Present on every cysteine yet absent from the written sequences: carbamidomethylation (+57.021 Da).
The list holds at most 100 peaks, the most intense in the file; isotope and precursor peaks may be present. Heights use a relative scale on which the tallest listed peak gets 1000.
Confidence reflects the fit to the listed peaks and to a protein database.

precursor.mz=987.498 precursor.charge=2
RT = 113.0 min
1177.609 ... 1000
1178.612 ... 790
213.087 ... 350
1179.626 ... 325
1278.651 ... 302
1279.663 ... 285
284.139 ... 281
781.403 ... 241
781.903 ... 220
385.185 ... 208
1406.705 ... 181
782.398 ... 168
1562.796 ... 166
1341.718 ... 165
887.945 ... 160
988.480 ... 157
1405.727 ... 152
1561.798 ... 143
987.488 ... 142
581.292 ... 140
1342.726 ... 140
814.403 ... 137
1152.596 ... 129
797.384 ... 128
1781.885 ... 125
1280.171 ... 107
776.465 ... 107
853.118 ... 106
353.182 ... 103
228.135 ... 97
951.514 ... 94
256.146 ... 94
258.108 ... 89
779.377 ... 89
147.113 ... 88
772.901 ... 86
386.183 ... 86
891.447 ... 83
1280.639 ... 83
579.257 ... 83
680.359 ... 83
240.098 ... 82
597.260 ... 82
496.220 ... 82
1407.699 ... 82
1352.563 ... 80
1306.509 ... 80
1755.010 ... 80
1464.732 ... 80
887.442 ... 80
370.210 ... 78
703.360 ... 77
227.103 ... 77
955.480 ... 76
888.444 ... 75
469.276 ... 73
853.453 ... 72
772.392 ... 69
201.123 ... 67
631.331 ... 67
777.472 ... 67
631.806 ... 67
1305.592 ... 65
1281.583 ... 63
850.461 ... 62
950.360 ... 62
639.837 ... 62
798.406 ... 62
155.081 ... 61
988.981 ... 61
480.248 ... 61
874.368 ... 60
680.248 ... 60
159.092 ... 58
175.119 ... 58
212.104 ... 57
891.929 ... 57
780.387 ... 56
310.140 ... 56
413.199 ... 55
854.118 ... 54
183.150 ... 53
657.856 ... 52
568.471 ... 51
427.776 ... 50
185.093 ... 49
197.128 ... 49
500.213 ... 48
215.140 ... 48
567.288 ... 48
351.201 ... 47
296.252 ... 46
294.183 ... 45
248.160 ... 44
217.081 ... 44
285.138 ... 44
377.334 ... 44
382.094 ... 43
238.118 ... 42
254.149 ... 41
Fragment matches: y1+ = 147.113 | imm W = 159.092 | b2+ = 201.123 | y2+ = 294.183 | PDP internal = 310.140 | PWT internal = 385.185 | b4+ = 413.199 | y4+ = 480.248 | PDPW internal = 496.220 | DPWT internal = 500.213 | y5+ = 581.292 | y12-NH3++ = 631.331 | y12++ = 639.837 | y6+ = 680.359 | y14-H2O++ = 772.392 | b7-H2O+ = 779.377 | b7-H2O+ isotope = 780.387 | y14++ = 781.403 | y14++ isotope = 781.903 | b7+ = 797.384 | y8+ = 850.461 | y16++ = 887.442 | y16++ isotope = 887.945 | y16++ 2nd isotope = 888.444 | y9+ = 951.514 | y11+ = 1177.609 | y11+ isotope = 1178.612 | y11+ 2nd isotope = 1179.626 | y12+ = 1278.651 | y12+ isotope = 1279.663 | y13+ = 1464.732 | y14+ = 1561.798 | y14+ isotope = 1562.796
Putative IDs:
1. LSPDPWTPETGLVTDAFK (prob. 99%)
PTMs: none | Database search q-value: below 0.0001 | Protein match: Fatty acid CoA ligase Acsl3 (Acsl3, Q9CZW4) | Location: 682-699 | Species: Mus musculus

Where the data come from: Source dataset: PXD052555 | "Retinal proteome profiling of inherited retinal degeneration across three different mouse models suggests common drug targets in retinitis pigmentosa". Derived from Mus musculus. Frozen retinas ground in liquid nitrogen, lysed in SDC buffer, reduced with TCEP, alkylated with chloroacetamide, digested with Lys-C and trypsin, desalted on C18; label-free DDA LC-MS/MS on Q Exactive, MaxQuant/MaxLFQ quantification. Recorded for this sample: material: retina; genotype: Pde6b rd10 homozygous; health: retinitis pigmentosa model; time: postnatal day 38; setting: dark rearing to postnatal day 28, then cyclic light rearing for 9 days; sex: male. The proteins underwent trypsin digestion. Run on Q Exactive, fragmented with HCD.